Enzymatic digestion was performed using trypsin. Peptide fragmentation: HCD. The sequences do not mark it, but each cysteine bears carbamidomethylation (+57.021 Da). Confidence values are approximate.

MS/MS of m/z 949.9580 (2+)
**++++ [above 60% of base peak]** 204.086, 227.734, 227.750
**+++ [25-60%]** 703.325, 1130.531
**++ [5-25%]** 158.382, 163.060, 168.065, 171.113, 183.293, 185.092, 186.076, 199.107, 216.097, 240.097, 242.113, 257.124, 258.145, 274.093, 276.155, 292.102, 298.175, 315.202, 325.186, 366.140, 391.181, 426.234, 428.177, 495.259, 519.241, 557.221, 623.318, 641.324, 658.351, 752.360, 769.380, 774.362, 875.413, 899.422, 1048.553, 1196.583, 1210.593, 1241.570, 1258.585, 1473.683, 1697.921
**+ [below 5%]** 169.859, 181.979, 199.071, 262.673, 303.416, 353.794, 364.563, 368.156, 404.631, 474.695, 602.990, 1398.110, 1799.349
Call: TPVQSQQPSATAPSGADEK
Certainty: 99%
Modifications: none | Elemental formula: C78H127N23O32 | Theoretical neutral mass: 1897.9017 Da | Share of listed intensity explained: 37%
Marked peaks:
| m/z | ion |
|---|---|
| 171.11 | a2 |
| 199.11 | b2 |
| 216.10 | int(SGA) |
| 242.11 | int(PSG) |
| 258.15 | y2-18 |
| 276.16 | y2 |
| 298.18 | b3 |
| 325.19 | int(PVQ) |
| 391.18 | y3 |
| 426.23 | b4 |
| 428.18 | int(PSGAD) |
| 495.26 | b5-18 |
| 519.24 | y5 |
| 557.22 | int(PSGADE) |
| 623.32 | b6-18 |
| 641.32 | b6 |
| 703.33 | y7 |
| 752.36 | b7-17 |
| 769.38 | b7 |
| 774.36 | y8 |
| 875.41 | y9 |
| 899.42 | y18^2+ |
| 1130.53 | y12 |
| 1196.58 | b12 |
| 1241.57 | y13-17 |
| 1258.59 | y13 |
| 1473.68 | y15 |